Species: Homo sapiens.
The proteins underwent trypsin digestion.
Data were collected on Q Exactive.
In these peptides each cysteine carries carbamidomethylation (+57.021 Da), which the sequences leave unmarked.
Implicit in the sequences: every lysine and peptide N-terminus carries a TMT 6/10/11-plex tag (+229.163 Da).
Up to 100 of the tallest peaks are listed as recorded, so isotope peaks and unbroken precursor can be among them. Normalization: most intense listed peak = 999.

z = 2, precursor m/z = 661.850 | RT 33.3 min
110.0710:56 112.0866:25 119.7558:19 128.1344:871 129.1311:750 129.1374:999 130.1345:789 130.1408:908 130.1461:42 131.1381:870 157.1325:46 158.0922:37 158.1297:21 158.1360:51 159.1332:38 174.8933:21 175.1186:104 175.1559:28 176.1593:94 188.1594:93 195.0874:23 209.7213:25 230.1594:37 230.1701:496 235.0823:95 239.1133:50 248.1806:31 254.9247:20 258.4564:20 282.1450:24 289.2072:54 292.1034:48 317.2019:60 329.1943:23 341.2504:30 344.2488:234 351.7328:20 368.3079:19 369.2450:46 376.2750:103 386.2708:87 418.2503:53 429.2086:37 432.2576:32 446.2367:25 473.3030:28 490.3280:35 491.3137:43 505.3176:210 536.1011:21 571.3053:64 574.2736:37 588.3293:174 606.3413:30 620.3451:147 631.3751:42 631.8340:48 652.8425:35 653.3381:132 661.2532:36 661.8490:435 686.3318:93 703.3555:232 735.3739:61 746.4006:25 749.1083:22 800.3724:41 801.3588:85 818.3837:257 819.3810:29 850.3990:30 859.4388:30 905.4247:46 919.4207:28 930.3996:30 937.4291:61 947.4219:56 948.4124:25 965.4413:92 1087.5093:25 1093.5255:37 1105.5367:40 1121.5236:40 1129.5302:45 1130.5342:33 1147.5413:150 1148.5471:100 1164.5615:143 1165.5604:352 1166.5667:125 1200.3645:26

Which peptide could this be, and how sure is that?
RSDDN(+0.98)EK
Match confidence: near certain, 99%

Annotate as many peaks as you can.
[(112.09, "immonium R-NH3"), (128.13, "reporter ion"), (129.13, "reporter ion"), (129.14, "reporter ion"), (130.13, "reporter ion"), (130.14, "reporter ion"), (130.15, "reporter ion"), (131.14, "reporter ion"), (230.17, "tag ion"), (376.28, "y_1+"), (386.27, "b_1+"), (473.30, "b_2+"), (505.32, "y_2+"), (571.31, "b_3-NH3+"), (588.33, "b_3+"), (620.35, "y_3+"), (652.84, "prec-H2O++"), (653.34, "prec-NH3++"), (661.85, "prec++"), (686.33, "b_4-NH3+"), (703.36, "b_4+"), (735.37, "y_4+"), (800.37, "b_5-H2O+"), (801.36, "b_5-NH3+"), (818.38, "b_5+"), (819.38, "b_5+ M+1"), (850.40, "y_5+"), (919.42, "y_6-H2O+"), (930.40, "b_6-NH3+"), (937.43, "y_6+"), (947.42, "b_6+")]

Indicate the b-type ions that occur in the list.
b1, b2, b3, b4, b5 and b6.

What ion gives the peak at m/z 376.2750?
Assignment for m/z 376.2750: y_1+, i.e. the last residue (K), charge 1+.

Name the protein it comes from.
Adenylate kinase 2, mitochondrial (AK2, P54819), residues 175 to 181.

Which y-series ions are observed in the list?
y1, y2, y3, y4, y5 and y6.